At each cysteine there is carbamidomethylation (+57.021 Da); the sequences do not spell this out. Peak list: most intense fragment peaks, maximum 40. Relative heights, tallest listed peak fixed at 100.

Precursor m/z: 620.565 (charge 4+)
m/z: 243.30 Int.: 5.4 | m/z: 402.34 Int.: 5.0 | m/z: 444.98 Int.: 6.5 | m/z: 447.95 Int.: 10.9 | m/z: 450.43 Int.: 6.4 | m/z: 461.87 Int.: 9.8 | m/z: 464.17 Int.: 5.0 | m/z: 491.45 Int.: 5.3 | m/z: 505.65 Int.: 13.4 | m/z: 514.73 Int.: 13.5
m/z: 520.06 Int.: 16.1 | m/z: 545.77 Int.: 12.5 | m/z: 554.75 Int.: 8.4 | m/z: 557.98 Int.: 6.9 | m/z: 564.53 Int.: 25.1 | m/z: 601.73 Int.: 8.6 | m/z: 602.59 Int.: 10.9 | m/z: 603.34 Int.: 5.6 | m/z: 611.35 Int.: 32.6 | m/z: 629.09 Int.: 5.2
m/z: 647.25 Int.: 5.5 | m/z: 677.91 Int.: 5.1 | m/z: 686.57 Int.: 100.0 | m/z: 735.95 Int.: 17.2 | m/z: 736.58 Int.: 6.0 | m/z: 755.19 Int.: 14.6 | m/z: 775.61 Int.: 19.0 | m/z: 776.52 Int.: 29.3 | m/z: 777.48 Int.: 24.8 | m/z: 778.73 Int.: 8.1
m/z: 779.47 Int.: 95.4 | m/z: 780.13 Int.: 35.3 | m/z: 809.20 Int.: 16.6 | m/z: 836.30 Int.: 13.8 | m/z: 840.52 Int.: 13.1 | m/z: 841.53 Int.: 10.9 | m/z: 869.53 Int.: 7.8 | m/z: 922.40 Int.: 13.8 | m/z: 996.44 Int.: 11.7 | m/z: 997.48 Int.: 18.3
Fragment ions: y3 = 402.34, y8++ = 450.43, b8++ = 461.87, a4 = 464.17, y14+++ = 520.06, b10++ = 554.75, y15+++ = 557.98, y10++ = 564.53, y11++ = 629.09, y12++ = 686.57, y13++ = 735.95, y14++ = 779.47, b7 = 809.20, y15++ = 836.30, b8 = 922.40
Candidate sequences:
  FKDTADMISVDEVEPASEIVKR, very likely, 90%
Modifications: none
Chemical formula: C107H175N27O38S
Monoisotopic mass: 2478.2312 Da
Matched intensity: 51%
Bonds covered: 8 of 21
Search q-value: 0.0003
Observed mass: 2478.231 Da
Residues the ladder does not order: F1-M7, V13-E14, P15-I19, V20-R22

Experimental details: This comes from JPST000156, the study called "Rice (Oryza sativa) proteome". Sample source (organism): Oryza sativa. Proteins were proteolysed with trypsin. The instrument used was LTQ Orbitrap. Low-resolution MS/MS; allow 0.5 m/z on fragment masses.